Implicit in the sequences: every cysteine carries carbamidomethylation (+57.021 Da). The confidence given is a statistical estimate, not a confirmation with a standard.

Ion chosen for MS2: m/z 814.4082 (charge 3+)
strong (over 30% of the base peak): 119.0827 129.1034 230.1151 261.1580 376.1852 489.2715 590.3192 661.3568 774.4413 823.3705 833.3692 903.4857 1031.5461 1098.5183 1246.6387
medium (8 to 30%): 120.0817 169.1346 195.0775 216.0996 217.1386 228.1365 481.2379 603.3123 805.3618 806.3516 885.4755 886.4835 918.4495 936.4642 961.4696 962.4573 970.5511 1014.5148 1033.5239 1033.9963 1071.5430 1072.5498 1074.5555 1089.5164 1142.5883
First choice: TQMN[Deamidated]SFLLSTASQQEIATLDNK
P(correct): 98%
Close rivals: nothing close
PTMs: deamidation on N4 | Chemical formula: C103H169N27O39S | Mass error: +9.7 ppm | From protein: SWI/SNF-related matrix-associated actin-dependent regulator of chromatin subfamily D member 1 (SMARCD1, Q96GM5) | Species: Homo sapiens | Order not fixed by the main ion series: T1-Q2, M3-L7, S9-A11, S12-Q13, N21-K22
Peaks accounted for: 230.1151 (b2); 661.3568 (y6); 261.1580 (y2); 590.3192 (y5); 376.1852 (y3); 774.4413 (y7); 903.4857 (y8); 1246.6387 (y11); 823.3705 (b7); 489.2715 (y4); 1031.5461 (y9); 129.1034 (y1-H2O); 805.3618 (b7-H2O); 1014.5148 (y9-NH3); 936.4642 (b8); 806.3516 (b7-NH3); 120.0817 (imm(F)); 216.0996 (internal SQ); 918.4495 (b8-H2O); 1142.5883 (y10-NH3); 885.4755 (y8-H2O)

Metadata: organism=Homo sapiens. Protein digestion was performed with trypsin. Precursors were fragmented using HCD.